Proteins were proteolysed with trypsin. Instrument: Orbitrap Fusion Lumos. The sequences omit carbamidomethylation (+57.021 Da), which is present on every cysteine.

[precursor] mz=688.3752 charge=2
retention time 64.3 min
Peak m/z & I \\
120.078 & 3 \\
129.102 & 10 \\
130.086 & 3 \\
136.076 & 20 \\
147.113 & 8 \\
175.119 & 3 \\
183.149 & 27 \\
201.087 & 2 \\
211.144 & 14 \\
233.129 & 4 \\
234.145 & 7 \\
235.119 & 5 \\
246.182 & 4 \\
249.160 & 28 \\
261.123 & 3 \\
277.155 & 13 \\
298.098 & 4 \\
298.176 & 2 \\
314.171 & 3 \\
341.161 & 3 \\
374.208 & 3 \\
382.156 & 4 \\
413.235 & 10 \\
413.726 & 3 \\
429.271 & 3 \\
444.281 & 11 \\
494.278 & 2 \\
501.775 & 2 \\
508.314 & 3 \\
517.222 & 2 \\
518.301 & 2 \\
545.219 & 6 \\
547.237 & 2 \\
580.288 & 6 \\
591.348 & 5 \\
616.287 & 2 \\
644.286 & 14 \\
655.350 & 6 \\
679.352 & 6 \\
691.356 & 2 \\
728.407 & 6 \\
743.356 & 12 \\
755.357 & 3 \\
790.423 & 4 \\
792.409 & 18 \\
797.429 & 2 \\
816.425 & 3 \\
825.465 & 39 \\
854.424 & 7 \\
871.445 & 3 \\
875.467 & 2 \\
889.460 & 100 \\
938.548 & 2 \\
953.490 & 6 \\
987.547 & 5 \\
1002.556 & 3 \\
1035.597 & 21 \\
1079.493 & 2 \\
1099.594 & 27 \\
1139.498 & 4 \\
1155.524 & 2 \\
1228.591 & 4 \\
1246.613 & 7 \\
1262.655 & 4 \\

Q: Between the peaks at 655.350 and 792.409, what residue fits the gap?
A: The peaks are 137.059 apart, matching histidine (H) with residue mass 137.059.

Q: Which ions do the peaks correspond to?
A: y1-H2O at 129.102, y1-NH3 at 130.086, imm(Y) at 136.076, y1 at 147.113, internal PL-CO at 183.149, internal PL at 211.144, internal YP-CO at 233.129, internal PH at 235.119, y2 at 246.182, a2 at 249.160, internal YP at 261.123, b2 at 277.155, b3 at 374.208, internal PHM[Oxidation] at 382.156, y8 2+ at 501.775, y4 at 508.314, internal PHM[Oxidation]Y at 545.219, internal HM[Oxidation]YV at 547.237, y5-CH4SO at 591.348, internal PHM[Oxidation]YV at 644.286, y5 at 655.350, y6-CH4SO at 728.407, internal PHM[Oxidation]YVV at 743.356, internal PLPHM[Oxidation]Y at 755.357, y6 at 792.409, y7-CH4SO at 825.465, y7 at 889.460, y8-CH4SO at 938.548, y9-CH4SO at 1035.597, y9 at 1099.594, y10 at 1262.655

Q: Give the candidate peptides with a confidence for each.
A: IYPLPHM[Oxidation]YVVK, confident

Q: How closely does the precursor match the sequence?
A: We calculate m/z 688.3758, so the error is -0.8 ppm.

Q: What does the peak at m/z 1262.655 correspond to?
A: m/z 1262.655 = y10; the last 10 residues (YPLPHMYVVK), charge 1+.

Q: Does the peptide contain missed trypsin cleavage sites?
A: None.